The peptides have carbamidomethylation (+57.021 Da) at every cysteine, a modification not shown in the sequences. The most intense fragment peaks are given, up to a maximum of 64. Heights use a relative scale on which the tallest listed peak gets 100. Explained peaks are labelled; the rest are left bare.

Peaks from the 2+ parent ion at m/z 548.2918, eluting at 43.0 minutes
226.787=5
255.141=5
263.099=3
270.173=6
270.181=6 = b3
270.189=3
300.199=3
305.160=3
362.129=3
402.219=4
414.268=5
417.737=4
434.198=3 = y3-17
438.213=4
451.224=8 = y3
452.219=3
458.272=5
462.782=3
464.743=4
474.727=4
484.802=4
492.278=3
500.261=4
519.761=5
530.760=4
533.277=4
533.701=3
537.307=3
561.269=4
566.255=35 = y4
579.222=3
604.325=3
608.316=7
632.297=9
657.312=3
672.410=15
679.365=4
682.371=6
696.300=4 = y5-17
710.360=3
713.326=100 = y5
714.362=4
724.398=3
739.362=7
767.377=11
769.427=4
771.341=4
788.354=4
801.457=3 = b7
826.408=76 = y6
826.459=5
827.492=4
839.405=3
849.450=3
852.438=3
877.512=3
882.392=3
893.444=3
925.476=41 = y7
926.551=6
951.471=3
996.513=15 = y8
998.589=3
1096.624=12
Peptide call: VAVLFDRFE
Chance of being right: 99%
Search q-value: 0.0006
Precursor neutral mass: 1094.569 Da
Residues the ladder does not order: F8-E9

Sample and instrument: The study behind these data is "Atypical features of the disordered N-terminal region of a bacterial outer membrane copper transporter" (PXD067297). Organism(s): Caulobacter vibrioides NA1000. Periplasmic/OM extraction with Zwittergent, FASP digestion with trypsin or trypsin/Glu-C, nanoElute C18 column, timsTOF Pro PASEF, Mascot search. The sample: strain: NA1000; medium: PYE. The proteins underwent trypsin digestion. Acquired on timsTOF Pro.